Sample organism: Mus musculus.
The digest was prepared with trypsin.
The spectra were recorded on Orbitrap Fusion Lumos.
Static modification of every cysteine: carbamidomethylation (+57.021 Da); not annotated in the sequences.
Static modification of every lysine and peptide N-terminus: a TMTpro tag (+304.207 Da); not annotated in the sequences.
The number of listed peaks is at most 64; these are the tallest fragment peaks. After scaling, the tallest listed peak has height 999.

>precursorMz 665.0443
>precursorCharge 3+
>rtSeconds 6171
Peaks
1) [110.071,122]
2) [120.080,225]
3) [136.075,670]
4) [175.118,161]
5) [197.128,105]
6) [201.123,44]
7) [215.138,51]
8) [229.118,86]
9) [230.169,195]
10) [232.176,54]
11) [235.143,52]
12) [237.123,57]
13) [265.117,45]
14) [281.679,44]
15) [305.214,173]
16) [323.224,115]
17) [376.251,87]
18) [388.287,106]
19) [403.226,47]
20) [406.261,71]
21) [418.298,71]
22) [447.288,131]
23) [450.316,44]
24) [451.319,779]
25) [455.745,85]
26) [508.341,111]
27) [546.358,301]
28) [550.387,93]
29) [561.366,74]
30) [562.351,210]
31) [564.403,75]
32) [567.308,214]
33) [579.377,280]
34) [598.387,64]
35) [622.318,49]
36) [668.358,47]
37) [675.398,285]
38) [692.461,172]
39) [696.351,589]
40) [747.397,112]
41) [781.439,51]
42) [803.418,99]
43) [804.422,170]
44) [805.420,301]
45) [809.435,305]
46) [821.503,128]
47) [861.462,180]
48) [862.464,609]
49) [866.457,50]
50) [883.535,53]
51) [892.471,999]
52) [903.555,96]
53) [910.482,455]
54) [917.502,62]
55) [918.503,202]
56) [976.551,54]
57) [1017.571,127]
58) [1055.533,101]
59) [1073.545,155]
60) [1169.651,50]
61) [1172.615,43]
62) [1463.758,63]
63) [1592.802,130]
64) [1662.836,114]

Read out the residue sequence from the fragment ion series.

A neutral mass of 1992.111 Da follows from the precursor at m/z 665.0443 with charge 3+.

y series | from C-terminus | start H2O + H+ (19.018):
y1 451.319: +432.301 = K(+304.21)
y2 579.377: +128.058 = Q
y3 692.461: +113.084 = L/I
y4 821.503: +129.042 = E
Final y -> MH+: 1171.62 = an unresolved gap

b ladder, starting at 1.007 for a proton, read from the N-terminus:
b2 567.308: +566.301 = a gap consistent with D + F, or M + M, after taking off the terminal +304.21
b3 696.351: +129.043 = E
b4 809.435: +113.084 = L/I
b5 910.482: +101.047 = T
b6 1073.545: +163.063 = Y
b7 1172.615: +99.070 = V

Partial sequence: [566.301 Da]ELTYVELQK. L = Leu or Ile.

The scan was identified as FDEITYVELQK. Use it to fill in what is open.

566.301 Da is [+304.2071]-FD, whose residues add up to 566.303.
Total: 1992.106 Da calculated, 1992.111 Da from the precursor.

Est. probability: 99%
Annotation: 120.080 [imm F] | 136.075 [imm Y] | 197.128 [int IT-H2O] | 201.123 [int VE-CO] | 215.138 [int IT] | 229.118 [int VE] | 237.123 [int TY-CO] | 265.117 [int TY] | 281.679 [y_2-NH3 2+] | 305.214 [whole tag] | 451.319 [y_1] | 561.366 [y_2-H2O] | 562.351 [y_2-NH3] | 567.308 [b_2] | 579.377 [y_2] | 668.358 [a_3] | 692.461 [y_3] | 696.351 [b_3] | 781.439 [a_4] | 809.435 [b_4] | 821.503 [y_4] | 892.471 [b_5-H2O] | 910.482 [b_5] | 1055.533 [b_6-H2O] | 1073.545 [b_6] | 1172.615 [b_7]